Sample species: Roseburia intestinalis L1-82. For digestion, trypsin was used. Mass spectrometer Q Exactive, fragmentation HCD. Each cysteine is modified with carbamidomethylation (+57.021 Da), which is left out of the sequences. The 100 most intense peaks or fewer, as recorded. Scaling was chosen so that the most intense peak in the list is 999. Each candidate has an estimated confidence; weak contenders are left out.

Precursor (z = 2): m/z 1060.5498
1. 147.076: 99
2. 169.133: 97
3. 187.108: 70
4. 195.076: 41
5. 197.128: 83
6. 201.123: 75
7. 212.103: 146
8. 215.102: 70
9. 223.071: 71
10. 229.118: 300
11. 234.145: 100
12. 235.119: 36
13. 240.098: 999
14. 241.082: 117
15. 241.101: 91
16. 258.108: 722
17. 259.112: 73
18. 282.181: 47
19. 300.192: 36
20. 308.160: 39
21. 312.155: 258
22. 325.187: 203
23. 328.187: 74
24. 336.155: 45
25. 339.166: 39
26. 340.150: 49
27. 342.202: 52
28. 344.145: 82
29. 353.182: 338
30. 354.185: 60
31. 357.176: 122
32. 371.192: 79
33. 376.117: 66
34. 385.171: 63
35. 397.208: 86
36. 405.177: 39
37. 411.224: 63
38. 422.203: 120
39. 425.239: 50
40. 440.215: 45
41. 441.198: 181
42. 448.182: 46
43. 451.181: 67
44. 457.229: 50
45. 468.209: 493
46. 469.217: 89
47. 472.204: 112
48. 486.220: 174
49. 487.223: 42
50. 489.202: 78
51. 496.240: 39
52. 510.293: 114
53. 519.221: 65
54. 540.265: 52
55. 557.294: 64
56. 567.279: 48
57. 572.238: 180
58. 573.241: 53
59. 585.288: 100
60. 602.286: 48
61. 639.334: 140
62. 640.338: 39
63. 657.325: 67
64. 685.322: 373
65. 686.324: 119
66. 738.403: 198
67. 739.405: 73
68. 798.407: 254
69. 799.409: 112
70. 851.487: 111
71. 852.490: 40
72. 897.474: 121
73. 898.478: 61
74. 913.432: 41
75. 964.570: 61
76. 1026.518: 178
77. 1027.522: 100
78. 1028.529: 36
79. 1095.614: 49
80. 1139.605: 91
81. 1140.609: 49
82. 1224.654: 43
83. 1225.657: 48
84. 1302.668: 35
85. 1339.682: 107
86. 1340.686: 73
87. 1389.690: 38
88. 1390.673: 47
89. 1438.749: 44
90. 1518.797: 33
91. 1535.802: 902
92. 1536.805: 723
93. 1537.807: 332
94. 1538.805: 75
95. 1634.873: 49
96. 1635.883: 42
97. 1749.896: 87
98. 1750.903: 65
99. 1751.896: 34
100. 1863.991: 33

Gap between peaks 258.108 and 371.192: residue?
Subtraction gives 113.084, which matches the residue mass of leucine or isoleucine (L/I) (113.084).

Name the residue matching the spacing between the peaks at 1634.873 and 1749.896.
Delta = 115.023; match: aspartate (D) (residue mass 115.027).

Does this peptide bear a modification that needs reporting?
No, there is none to report.

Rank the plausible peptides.
  EQIDVPVDEMLIVELYSK (99%)

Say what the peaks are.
[(234.145, "y(2)+"), (397.208, "y(3)+"), (510.293, "y(4)+"), (639.334, "y(5)+"), (738.403, "y(6)+"), (851.487, "y(7)+"), (964.570, "y(8)+"), (1095.614, "y(9)+"), (1224.654, "y(10)+"), (1339.682, "y(11)+"), (1438.749, "y(12)+"), (1535.802, "y(13)+"), (1634.873, "y(14)+"), (1749.896, "y(15)+"), (258.108, "b(2)+"), (371.192, "b(3)+"), (486.220, "b(4)+"), (585.288, "b(5)+"), (240.098, "b(2)-H2O+"), (241.082, "b(2)-NH3+"), (353.182, "b(3)-H2O+"), (468.209, "b(4)-H2O+"), (567.279, "b(5)-H2O+"), (557.294, "a(5)+"), (169.133, "int VP-CO"), (187.108, "int DV-CO"), (197.128, "int VP"), (201.123, "int ID-CO"), (215.102, "int DV"), (229.118, "int ID"), (312.155, "int DVP"), (328.187, "int IDV"), (342.202, "int IVE"), (344.145, "int VDE"), (357.176, "int QID"), (376.117, "int DEM"), (411.224, "int DVPV"), (425.239, "int IDVP"), (441.198, "int PVDE"), (489.202, "int DEML"), (572.238, "int PVDEM"), (685.322, "int PVDEML"), (241.101, "b(2)-H2O+ 13C"), (259.112, "b(2)+ 13C"), (354.185, "b(3)-H2O+ 13C"), (487.223, "b(4)+ 13C"), (573.241, "int PVDEM 13C"), (640.338, "y(5)+ 13C"), (686.324, "int PVDEML 13C"), (739.405, "y(6)+ 13C"), (852.490, "y(7)+ 13C"), (1225.657, "y(10)+ 13C"), (1340.686, "y(11)+ 13C"), (1536.805, "y(13)+ 13C"), (1537.807, "y(13)+ 13C2"), (1538.805, "y(13)+ 13C3"), (1635.883, "y(14)+ 13C"), (1750.903, "y(15)+ 13C"), (1751.896, "y(15)+ 13C2")]

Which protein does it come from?
Small ribosomal subunit protein uS4 (rpsD, C7GCX6), residues 180 to 197.

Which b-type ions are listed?
b2, b3, b4 and b5.

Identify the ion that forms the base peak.
m/z 240.098 corresponds to b(2)-H2O+, i.e. the first 2 residues (EQ), charge 1+ after loss of water.

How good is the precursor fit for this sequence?
The calculated m/z is 1060.5452, so the error is +4.3 ppm.